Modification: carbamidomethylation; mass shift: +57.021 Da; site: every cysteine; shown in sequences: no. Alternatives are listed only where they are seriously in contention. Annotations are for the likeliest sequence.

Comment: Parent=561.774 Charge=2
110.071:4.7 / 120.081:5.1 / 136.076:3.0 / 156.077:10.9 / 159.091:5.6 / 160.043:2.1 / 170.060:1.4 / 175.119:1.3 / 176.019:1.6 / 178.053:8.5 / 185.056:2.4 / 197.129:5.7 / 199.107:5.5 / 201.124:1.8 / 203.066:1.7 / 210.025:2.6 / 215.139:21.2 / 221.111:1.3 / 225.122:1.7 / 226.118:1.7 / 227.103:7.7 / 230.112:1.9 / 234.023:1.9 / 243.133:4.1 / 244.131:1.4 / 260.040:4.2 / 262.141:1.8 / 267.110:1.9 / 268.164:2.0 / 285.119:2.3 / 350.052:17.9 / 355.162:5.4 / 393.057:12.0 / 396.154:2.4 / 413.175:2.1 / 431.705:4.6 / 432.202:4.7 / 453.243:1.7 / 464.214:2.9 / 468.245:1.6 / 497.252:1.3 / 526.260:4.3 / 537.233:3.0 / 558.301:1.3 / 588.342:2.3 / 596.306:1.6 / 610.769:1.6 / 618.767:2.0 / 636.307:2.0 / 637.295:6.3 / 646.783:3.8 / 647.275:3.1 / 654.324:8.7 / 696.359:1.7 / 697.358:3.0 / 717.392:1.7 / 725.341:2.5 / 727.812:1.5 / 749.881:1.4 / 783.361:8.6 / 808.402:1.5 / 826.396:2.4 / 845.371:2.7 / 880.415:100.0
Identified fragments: [(156.077, "y1"), (285.119, "y2"), (413.175, "y3"), (526.260, "y4"), (654.324, "y5"), (783.361, "y6"), (880.415, "y7"), (497.252, "y8 2+"), (243.133, "b2"), (267.110, "y2-H2O"), (396.154, "y3-NH3"), (636.307, "y5-H2O"), (637.295, "y5-NH3"), (431.705, "y7-H2O 2+"), (432.202, "y7-NH3 2+"), (225.122, "b2-H2O"), (215.139, "a2"), (199.107, "internal-PE-CO"), (227.103, "internal-PE"), (355.162, "internal-PEQ"), (468.245, "internal-LPEQ"), (596.306, "internal-PEQLQ"), (725.341, "internal-PEQLQE"), (110.071, "immonium H")]
Peptide matches:
- ELPEQLQEH - almost certain
Modified residues: none | Monoisotopic mass: 1121.5353 Da | Share of listed intensity explained: 63% | Bond coverage: 8 of 8 | Protein match: Scaffold attachment factor B1 (SAFB, Q15424) | Position in protein: 173-181 | Order not fixed by the main ion series: none

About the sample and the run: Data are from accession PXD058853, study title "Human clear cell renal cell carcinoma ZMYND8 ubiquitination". The sample analysed here came from Homo sapiens. Experimental condition: strain: HEK293T; material: cell lysate immunoprecipitate; genotype: overexpression of tagged ZMYND8, ubiquitin and SPOP. Protease used: trypsin. The instrument was LTQ Orbitrap Elite. These are deconvoluted peaks, so an ion of higher charge, the precursor included, can appear at its 1+ m/z.